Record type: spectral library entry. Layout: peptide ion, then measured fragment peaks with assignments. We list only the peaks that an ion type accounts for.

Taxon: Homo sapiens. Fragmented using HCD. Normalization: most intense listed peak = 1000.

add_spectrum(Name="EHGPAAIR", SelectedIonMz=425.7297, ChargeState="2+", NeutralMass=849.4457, mzs=np.array([110.071, 127.087, 155.082, 158.092, 175.119, 195.087, 226.118, 239.114, 240.135, 249.098, 267.108, 271.175, 288.203, 297.155, 306.119, 324.129, 342.212, 359.239, 361.208, 416.724, 430.275, 474.210, 510.307, 527.329, 545.245, 563.254, 567.325, 584.351]), intensities=np.array([125, 12, 14, 20, 125, 34, 21, 42, 17, 410, 304, 22, 34, 23, 99, 75, 10, 46, 204, 224, 34, 28, 12, 315, 23, 12, 45, 1000]), assignment=["Imm-H", "internal GP-CO", "internal GP", "y1-NH3", "y1", "internal HG", "internal GPA", "a2", "internal PAA", "b2-H2O", "b2", "y2-NH3", "y2", "internal GPAA", "b3-H2O", "b3", "y3-NH3", "y3", "y7 2+", "precursor-H2O 2+", "y4", "b5-H2O", "y5-NH3", "y5", "b6-H2O", "b6", "y6-NH3", "y6"])
Confidence: 0.99

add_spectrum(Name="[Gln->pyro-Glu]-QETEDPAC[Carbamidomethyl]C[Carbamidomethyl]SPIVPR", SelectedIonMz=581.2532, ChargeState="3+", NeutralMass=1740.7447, mzs=np.array([133.042, 141.101, 158.092, 167.080, 169.096, 175.117, 183.148, 185.091, 186.122, 203.100, 211.143, 213.086, 223.070, 231.095, 241.080, 255.143, 272.169, 284.121, 291.190, 314.133, 324.116, 328.112, 329.125, 342.128, 346.120, 371.239, 453.159, 484.322, 568.184, 578.778, 586.193, 665.237, 668.405, 828.435, 988.456, 1059.507]), intensities=np.array([430, 240, 50, 87, 247, 485, 126, 213, 62, 133, 117, 463, 57, 241, 300, 328, 1000, 250, 432, 64, 318, 104, 142, 466, 347, 334, 236, 412, 259, 224, 83, 123, 753, 719, 517, 278]), assignment=["Imm-C(cam)", "internal PA-CO", "y1-NH3", "internal SP-H2O", "internal PA", "y1", "internal PI-CO", "internal SP", "y3 2+", "internal ET-CO", "internal PI", "a2", "b2-H2O", "internal ET", "b2", "y2-NH3", "y2", "internal DPA", "y5 2+", "a3", "b3-H2O", "internal TED-H2O", "internal PAC[Carbamidomethyl]", "b3", "internal TED", "y3", "b4-H2O", "y4", "b5-H2O", "y10 2+", "b5", "b6-H2O", "y6", "y7", "y8", "y9"])
Confidence: 0.99

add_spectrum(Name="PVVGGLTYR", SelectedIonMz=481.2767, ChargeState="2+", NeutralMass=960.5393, mzs=np.array([136.076, 169.133, 175.119, 197.128, 237.122, 265.117, 296.195, 321.155, 422.202, 439.229, 552.313, 609.336, 649.329, 666.356, 748.396, 765.424, 864.491]), intensities=np.array([29, 696, 62, 442, 15, 15, 34, 23, 18, 22, 20, 69, 19, 527, 20, 1000, 190]), assignment=["Imm-Y", "a2", "y1", "b2", "internal TY-CO", "internal TY", "b3", "y2-NH3", "y3-NH3", "y3", "y4", "y5", "y6-NH3", "y6", "y7-NH3", "y7", "y8"])
Confidence: 0.99